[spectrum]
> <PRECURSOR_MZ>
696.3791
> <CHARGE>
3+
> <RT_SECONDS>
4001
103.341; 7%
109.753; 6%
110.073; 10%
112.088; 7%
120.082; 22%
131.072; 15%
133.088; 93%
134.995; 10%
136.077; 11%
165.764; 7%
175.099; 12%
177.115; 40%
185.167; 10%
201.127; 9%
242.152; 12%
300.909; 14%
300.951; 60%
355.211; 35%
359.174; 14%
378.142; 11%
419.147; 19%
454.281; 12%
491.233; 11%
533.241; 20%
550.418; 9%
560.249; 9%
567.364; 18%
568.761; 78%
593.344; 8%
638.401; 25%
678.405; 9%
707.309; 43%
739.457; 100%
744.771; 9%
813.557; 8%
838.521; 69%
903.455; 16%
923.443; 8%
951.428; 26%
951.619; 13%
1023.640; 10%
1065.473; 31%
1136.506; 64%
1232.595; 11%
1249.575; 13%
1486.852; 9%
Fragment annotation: 110.07 (Imm-H), 120.08 (Imm-F), 201.13 (y2-NH3), 355.21 (y3), 359.17 (int PFN), 378.14 (b3), 454.28 (y4), 491.23 (b4), 533.24 (b9^2), 560.25 (b10-NH3^2), 567.36 (y5), 568.76 (b10^2), 638.40 (y6), 707.31 (b6), 739.46 (y7), 838.52 (y8), 951.43 (b8), 951.62 (y9), 1065.47 (b9), 1136.51 (b10), 1249.58 (b11)
Likeliest peptide: [Gln->pyro-Glu]-QEHIDTPFNALVTALVHAK
ID confidence: almost certain, 99%
PTMs: cyclisation to pyroglutamate on the N-terminus; Formula: C95H147N25O28; Calculated monoisotopic mass: 2086.0847 Da; Mass error: +14.7 ppm; Explained intensity: 60%; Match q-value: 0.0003; Residues the ladder does not order: Q1-H3, D5-T6, P7-F8, H17-K19

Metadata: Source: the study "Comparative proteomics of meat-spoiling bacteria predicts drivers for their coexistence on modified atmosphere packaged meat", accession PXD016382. The sample: material: bacterial cells; medium: meat simulation medium; time: exponential growth phase. Protein digestion was performed with trypsin. Instrument used: Q Exactive HF-X. Fragmentation used: HCD.